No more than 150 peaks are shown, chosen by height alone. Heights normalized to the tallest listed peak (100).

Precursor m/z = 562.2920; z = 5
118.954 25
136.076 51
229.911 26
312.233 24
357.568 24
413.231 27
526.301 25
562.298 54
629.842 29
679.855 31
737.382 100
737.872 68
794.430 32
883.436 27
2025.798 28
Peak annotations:
- y3, 413.231
- y4, 526.301
- y11++, 679.855
- y12++, 737.382
- y7, 883.436
ID: VLAHLSEDENLIDTFVKNQDIHTR
Conf.: 0.60
Other contenders: anything else (0.40)

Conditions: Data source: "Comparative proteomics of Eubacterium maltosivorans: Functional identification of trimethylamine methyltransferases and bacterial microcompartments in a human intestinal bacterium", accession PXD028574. Biological source: Eubacterium maltosivorans. enzyme=trypsin. Acquisition: HCD on Orbitrap Exploris 480.